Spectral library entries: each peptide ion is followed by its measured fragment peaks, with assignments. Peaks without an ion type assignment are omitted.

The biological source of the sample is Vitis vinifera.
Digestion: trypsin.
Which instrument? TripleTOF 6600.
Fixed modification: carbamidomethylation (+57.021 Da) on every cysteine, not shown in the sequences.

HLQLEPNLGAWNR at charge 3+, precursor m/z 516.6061
175.116 : 5 (y1)
212.106 : 17 (PN internal)
251.144 : 9 (b2)
289.155 : 5 (y2)
356.193 : 5 (NLGA internal)
379.213 : 5 (b3)
416.733 : 5 (b7^2)
475.238 : 25 (y3)
546.271 : 17 (y4)
603.299 : 100 (y5)
621.333 : 38 (b5)
678.322 : 5 (b12-18^2)
716.392 : 13 (y6)
815.414 : 5 (b7-17)
830.440 : 5 (y7)
832.416 : 46 (b7)
910.451 : 5 (y8-17)
985.524 : 5 (b9-17)
Confidence: firm, 99%

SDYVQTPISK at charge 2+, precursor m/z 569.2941
101.070 : 4 (immonium Q)
136.076 : 100 (immonium Y)
147.108 : 2 (y1)
175.073 : 8 (a2)
203.068 : 16 (b2)
228.136 : 3 (VQ internal)
234.145 : 8 (y2)
235.146 : 19 (YV-28 internal)
236.152 : 3 (YV-28 internal M+1)
263.144 : 3 (YV internal)
298.177 : 3 (PIS internal)
338.140 : 2 (a3)
366.127 : 42 (b3)
444.288 : 33 (y4)
447.177 : 2 (b4-18)
465.206 : 8 (b4)
527.324 : 3 (y5-18)
545.331 : 21 (y5)
546.344 : 3 (y5 M+1)
593.264 : 2 (b5)
655.374 : 7 (y6-18)
656.364 : 21 (y6-17)
657.358 : 4 (y6-17 M+1)
673.389 : 45 (y6)
676.291 : 2 (b6-18)
694.315 : 3 (b6)
772.459 : 33 (y7)
935.521 : 12 (y8)
Confidence: firm, 99%